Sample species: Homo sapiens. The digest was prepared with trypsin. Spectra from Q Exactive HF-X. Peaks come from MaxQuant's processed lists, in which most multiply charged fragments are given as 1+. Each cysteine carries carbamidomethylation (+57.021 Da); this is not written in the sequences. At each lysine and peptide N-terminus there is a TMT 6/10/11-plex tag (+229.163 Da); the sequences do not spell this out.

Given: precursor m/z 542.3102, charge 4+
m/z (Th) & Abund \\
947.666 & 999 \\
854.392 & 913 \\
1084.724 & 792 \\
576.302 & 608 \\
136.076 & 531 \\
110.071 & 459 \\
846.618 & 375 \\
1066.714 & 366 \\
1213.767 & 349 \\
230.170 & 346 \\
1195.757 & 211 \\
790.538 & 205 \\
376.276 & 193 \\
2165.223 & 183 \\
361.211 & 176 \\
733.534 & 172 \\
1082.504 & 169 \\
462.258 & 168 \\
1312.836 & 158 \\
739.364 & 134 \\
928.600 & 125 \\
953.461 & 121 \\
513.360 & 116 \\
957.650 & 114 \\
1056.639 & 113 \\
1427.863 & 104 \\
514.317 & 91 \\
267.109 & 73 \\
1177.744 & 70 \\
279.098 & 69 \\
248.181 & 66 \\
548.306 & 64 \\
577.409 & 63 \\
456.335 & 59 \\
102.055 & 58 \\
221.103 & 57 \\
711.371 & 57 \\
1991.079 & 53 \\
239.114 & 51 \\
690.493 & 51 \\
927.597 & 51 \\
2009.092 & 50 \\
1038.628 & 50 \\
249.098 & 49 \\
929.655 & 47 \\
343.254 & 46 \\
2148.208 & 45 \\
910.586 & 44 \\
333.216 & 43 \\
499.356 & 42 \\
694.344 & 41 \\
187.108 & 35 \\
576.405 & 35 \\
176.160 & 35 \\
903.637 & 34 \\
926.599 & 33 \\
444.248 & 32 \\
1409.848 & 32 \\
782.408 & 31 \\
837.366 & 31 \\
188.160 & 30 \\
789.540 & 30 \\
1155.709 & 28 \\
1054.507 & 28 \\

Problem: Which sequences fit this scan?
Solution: MTNYDVEHTIKK
Probability correct: 99%

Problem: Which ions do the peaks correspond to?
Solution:
102.055,immonium E
110.071,immonium H
136.076,immonium Y
221.103,internal HT-H2O
230.170,intact tag
239.114,internal HT
249.098,internal EH-H2O
267.109,internal EH
279.098,internal YD
333.216,a1
361.211,b1
376.276,y1
444.248,b2-H2O
462.258,b2
548.306,a3
576.302,b3
711.371,a4
733.534,y2
739.364,b4
837.366,b5-NH3
846.618,y3
854.392,b5
929.655,y4-H2O
947.666,y4
953.461,b6
1054.507,a7
1066.714,y5-H2O
1082.504,b7
1084.724,y5
1195.757,y6-H2O
1213.767,y6
1312.836,y7
1409.848,y8-H2O
1427.863,y8